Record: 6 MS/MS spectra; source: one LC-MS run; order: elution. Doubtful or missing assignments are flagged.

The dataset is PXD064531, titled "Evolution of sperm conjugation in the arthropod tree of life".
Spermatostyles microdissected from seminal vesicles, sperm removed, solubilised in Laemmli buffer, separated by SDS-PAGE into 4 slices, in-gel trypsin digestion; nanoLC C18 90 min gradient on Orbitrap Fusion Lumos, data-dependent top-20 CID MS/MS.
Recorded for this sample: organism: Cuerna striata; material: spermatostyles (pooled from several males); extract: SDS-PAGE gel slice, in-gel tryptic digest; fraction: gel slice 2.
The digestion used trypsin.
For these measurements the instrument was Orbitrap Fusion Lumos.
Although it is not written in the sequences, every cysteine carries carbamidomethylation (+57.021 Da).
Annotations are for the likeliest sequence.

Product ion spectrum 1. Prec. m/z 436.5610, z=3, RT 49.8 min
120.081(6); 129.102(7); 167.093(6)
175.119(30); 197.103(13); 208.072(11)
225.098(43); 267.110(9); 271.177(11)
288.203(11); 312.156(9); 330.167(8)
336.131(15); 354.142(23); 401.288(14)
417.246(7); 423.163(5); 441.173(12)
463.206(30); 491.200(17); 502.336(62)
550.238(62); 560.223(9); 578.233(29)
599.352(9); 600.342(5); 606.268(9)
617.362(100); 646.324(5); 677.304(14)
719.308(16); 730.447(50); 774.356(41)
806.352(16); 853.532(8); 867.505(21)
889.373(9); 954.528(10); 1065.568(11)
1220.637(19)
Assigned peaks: 175.119 -> y1+ +R; 288.203 -> y2+ +L; 401.288 -> y3+ +L; 502.336 -> y4+ +T; 617.362 -> y5+ +D; 730.447 -> y6+ +L; 867.505 -> y7+ +H; 1220.637 -> y10+ +HES; 225.098 -> b2+ +SH; 354.142 -> b3+ +E; 441.173 -> b4+ +S; 578.233 -> b5+ +H; 271.177 -> y2-NH3+; 599.352 -> y5-H2O+; 1065.568 -> y9-H2O+; 336.131 -> b3-H2O+; 423.163 -> b4-H2O+; 560.223 -> b5-H2O+; 889.373 -> b8-H2O+; 197.103 -> a2+; 550.238 -> a5+; 267.110 -> int HE; 312.156 -> int LDT-H2O; 330.167 -> int LDT; 491.200 -> int HESH
Best hit: SHESHLDTLLR - firm
Mods: none; Theoretical neutral mass: 1306.6630 Da; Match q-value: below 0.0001; Protein: Aminopeptidase (g.39303, A0A1B6FHQ9); Precursor neutral mass: 1306.661 Da

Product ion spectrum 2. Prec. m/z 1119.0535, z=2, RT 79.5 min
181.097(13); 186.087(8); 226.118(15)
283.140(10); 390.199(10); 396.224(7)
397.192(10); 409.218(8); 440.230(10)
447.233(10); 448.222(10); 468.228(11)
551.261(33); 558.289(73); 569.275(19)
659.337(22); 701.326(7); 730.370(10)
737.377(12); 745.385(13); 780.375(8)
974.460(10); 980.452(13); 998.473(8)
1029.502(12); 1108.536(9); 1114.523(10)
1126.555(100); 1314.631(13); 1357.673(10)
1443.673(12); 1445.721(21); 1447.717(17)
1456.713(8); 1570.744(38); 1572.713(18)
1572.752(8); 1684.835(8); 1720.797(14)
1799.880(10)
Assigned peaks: 390.199 -> y4+; 558.289 -> y6+ +PA; 659.337 -> y7+ +T; 730.370 -> y8+ +A; 1029.502 -> y11+ +PAM; 1126.555 -> y12+ +P; 1314.631 -> y14+ +GM; 1570.744 -> y17+ +GAQ; 1108.536 -> y12-H2O+; 186.087 -> int QG; 226.118 -> int PQ; 283.140 -> int GPQ; 396.224 -> int LGPQ; 397.192 -> int MPPA; 468.228 -> int PPAMA; 569.275 -> int PPAMAT
Best hit: ASLGPQLGAQGMPPAMATPAAGDK - tentative / ASIGPQLGAQGMPPAMATPAAGDK - speculative
Precursor neutral mass: 2236.092 Da

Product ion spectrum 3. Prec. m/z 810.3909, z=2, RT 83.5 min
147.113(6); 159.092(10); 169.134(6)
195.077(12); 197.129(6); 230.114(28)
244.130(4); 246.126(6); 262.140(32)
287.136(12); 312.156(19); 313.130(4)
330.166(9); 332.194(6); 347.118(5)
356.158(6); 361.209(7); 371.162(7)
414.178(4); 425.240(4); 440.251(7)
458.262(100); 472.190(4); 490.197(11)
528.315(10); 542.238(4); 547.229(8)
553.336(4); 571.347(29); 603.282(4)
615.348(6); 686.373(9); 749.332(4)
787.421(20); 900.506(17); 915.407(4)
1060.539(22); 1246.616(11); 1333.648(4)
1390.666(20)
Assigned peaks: 147.113 -> y1+ +K; 262.140 -> y2+ +D; 361.209 -> y3+ +V; 458.262 -> y4+ +P; 571.347 -> y5+ +L; 686.373 -> y6+ +D; 787.421 -> y7+ +T; 900.506 -> y8+ +L; 1060.539 -> y9+ +C; 1246.616 -> y10+ +W; 1333.648 -> y11+ +S; 1390.666 -> y12+ +G; 230.114 -> b2+ +TQ; 287.136 -> b3+ +G; 244.130 -> y2-H2O+; 440.251 -> y4-H2O+; 553.336 -> y5-H2O+; 356.158 -> b4-H2O+; 542.238 -> b5-H2O+; 169.134 -> int PV-CO; 197.129 -> int PV; 312.156 -> int PVD; 330.166 -> int LTD; 347.118 -> int WC; 425.240 -> int DLPV; 490.197 -> int CLTD; 159.092 -> immonium W
Best hit: TQGSWCLTDLPVDK - firm
Mods: only the fixed ones; Theoretical neutral mass: 1618.7661 Da; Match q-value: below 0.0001; Precursor neutral mass: 1618.767 Da

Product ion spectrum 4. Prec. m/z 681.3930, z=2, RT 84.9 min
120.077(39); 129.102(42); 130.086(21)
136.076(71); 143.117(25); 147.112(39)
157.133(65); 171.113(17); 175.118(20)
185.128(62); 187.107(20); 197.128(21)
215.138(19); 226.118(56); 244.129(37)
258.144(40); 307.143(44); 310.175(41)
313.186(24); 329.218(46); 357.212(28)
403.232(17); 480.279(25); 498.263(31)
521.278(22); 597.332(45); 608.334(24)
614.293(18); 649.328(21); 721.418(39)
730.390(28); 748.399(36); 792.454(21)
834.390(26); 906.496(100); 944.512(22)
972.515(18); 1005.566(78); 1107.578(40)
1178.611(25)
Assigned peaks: 147.112 -> y1+ +K; 310.175 -> y2+ +Y; 480.279 -> y4+ +AV; 608.334 -> y5+ +Q; 721.418 -> y6+ +I; 792.454 -> y7+ +A; 906.496 -> y8+ +N; 1005.566 -> y9+ +V; 187.107 -> b2+ +VS; 244.129 -> b3+ +G; 357.212 -> b4+ +L; 129.102 -> y1-H2O+; 130.086 -> y1-NH3+; 226.118 -> b3-H2O+; 329.218 -> a4+; 143.117 -> int GL-CO; 157.133 -> int AI-CO; 171.113 -> int GL; 185.128 -> int AI; 258.144 -> int SGL; 313.186 -> int AIQ; 136.076 -> immonium Y
Best hit: VSGLVNAIQAVYK - firm
Mods: none; Theoretical neutral mass: 1360.7715 Da; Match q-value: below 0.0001; Precursor neutral mass: 1360.771 Da

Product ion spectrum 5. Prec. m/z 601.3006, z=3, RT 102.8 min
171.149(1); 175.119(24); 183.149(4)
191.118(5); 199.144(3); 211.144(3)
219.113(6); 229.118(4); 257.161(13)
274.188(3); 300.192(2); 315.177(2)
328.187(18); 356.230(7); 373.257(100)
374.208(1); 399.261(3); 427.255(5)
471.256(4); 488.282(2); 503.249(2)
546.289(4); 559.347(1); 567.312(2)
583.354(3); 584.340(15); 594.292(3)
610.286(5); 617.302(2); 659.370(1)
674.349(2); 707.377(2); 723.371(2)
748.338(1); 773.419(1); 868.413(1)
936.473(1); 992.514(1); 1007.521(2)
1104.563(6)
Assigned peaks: 610.286 -> y6+; 723.371 -> y7+ +L; 219.113 -> b2+ +AF; 546.289 -> y6-CH4SO+; 659.370 -> y7-CH4SO+; 191.118 -> a2+
Best hit: AFIPLYENMLSGTAM[Oxidation]K - speculative / AFIPLYENM[Oxidation]LSGTAMK - speculative
Precursor neutral mass: 1800.880 Da

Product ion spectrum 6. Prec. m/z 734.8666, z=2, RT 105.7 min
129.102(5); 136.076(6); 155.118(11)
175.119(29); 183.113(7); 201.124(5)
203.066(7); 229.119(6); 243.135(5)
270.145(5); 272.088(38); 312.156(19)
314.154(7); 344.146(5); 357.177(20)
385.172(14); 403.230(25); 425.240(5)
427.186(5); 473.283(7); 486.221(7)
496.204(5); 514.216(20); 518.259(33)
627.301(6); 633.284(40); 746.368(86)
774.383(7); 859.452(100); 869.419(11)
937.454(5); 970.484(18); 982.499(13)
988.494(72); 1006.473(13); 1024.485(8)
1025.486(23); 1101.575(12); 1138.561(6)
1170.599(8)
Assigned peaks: 175.119 -> y1+ +R; 774.383 -> y6+; 937.454 -> y7+ +Y; 1024.485 -> y8+ +S; 1006.473 -> y8-H2O+; 314.154 -> b3-H2O+; 136.076 -> immonium Y
Best hit: MSLISYWENAVR - good
Mods: none; Theoretical neutral mass: 1467.7180 Da; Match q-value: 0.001; Protein: Coiled-coil domain-containing protein 39 (g.26357, A0A1B6ELZ2); Precursor neutral mass: 1467.719 Da